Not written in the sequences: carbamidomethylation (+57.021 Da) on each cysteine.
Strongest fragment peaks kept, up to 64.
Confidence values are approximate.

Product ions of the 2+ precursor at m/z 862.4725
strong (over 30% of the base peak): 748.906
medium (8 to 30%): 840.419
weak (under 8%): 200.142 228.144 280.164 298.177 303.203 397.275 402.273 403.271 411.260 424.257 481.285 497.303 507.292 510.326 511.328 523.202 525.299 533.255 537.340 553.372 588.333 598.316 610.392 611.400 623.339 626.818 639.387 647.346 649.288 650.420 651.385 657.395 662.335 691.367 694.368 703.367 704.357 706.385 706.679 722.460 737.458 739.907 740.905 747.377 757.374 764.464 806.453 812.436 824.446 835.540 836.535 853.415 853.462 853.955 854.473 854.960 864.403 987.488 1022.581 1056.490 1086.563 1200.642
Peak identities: y3 +VGK (303.203) | y4 +V (402.273) | y6 +GE (588.333) | y7 +N(+0.98) (703.367) | y8 +H (840.419) | y9 +F (987.488) | y10 +V (1086.563) | y14 2+ (748.906) | b5 (525.299) | b7 +LV (737.458) | y13-H2O 2+ (691.367) | y14-H2O 2+ (739.907) | b5-H2O (507.292) | a2 (200.142) | precursor-H2O 2+ (853.462) | precursor-NH3 2+ (853.955) | int(PTV-H2O) (280.164) | int(PTV) (298.177) | int(IPTV) (411.260) | int(PTVLV) (510.326) | int(PTVLVF) (657.395)
Peptide call: NIPTVLVFHN(+0.98)GEVVGK (0.98)
PTMs: deamidation on N10
Matched intensity: 60%
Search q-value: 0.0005
Observed mass: 1722.930 Da
Stretches of unproven order: N1-I2, P3-V5, G11-E12, V14-K16

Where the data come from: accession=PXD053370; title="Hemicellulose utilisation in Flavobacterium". Taxon: Flavobacterium sp. F52. Recorded for this sample: material: whole cells; medium: minimal A medium with glucose. The peptides result from digestion with trypsin. Source instrument: Orbitrap Fusion.